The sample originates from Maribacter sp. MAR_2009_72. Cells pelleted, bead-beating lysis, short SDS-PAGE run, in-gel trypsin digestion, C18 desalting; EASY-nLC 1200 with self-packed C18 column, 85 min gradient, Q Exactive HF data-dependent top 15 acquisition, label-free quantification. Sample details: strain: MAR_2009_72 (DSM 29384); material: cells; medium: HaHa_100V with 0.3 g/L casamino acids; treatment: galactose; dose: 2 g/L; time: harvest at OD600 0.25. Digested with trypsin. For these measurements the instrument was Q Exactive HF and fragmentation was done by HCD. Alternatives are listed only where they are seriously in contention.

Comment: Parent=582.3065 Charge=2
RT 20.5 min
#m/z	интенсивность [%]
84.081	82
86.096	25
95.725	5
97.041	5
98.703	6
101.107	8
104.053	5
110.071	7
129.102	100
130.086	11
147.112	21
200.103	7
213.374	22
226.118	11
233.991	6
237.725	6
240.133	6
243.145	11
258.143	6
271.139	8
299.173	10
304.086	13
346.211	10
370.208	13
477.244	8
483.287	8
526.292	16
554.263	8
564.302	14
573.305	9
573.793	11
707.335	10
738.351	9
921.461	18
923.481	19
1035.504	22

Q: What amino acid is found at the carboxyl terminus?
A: Lysine [K].

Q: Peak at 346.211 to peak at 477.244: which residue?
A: The spacing of 131.033 matches methionine (M), whose residue mass is 131.040.

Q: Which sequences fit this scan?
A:
1) KNTLTEMAQK: 0.99

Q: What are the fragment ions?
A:
- y_1-H2O, 129.102
- imm. K-NH3, 84.081
- imm. L/I, 86.096
- y_9, 1035.504
- y_1, 147.112
- y_8, 921.461
- parent-NH3++, 573.793
- b_2, 243.145
- b_2-NH3, 226.118
- y_1-NH3, 130.086
- y_6, 707.335
- y_3, 346.211
- parent-H2O++, 573.305
- a_1, 101.107
- y_4, 477.244
- y_2-NH3, 258.143
- imm. M, 104.053

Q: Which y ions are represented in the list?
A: y1, y3, y4, y6, y8 and y9.